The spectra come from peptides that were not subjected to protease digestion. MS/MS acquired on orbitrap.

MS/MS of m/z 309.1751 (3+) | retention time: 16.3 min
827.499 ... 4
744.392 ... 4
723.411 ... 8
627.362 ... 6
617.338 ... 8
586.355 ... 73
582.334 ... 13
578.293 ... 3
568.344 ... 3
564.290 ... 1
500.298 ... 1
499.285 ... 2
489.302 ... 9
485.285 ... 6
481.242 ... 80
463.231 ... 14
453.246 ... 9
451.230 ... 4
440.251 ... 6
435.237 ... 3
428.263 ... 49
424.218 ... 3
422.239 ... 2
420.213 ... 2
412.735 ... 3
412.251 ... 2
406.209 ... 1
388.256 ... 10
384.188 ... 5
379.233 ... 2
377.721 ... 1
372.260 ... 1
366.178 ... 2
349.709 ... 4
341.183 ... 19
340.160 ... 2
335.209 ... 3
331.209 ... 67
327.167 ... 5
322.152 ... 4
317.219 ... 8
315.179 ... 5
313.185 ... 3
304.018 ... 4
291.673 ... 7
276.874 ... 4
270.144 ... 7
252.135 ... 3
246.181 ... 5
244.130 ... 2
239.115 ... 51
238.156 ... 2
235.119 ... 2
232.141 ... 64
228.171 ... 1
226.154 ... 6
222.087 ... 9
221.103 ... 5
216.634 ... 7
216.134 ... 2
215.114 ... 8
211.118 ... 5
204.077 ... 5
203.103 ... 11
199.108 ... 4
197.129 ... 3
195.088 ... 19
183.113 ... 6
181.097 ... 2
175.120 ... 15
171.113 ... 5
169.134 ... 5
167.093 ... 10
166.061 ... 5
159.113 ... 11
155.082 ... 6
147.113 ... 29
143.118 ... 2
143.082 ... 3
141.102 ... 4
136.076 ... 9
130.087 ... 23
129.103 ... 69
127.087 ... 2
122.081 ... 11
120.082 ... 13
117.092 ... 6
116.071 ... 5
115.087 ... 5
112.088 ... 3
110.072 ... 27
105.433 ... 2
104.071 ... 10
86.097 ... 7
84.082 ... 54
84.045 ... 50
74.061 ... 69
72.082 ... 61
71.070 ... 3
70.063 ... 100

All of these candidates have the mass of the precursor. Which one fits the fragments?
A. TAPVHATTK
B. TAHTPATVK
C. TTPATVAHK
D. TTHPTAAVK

(D)

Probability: 99%
Peaks accounted for: 147.113 y1, 74.061 y1^2, 246.181 y2, 317.219 y3, 159.113 y3^2, 388.256 y4, 489.302 y5, 586.355 y6, 723.411 y7, 412.735 y8^2, 203.103 b2, 340.160 b3, 129.103 y1-H2O, 130.087 y1-NH3, 228.171 y2-H2O, 568.344 y6-H2O, 322.152 b3-H2O, 244.130 int(TAA), 252.135 int(PTA-H2O), 270.144 int(PTA), 341.183 int(PTAA), 440.251 int(PTAAV), 72.082 Imm-V, 84.082 Imm-K-NH3, 110.072 Imm-H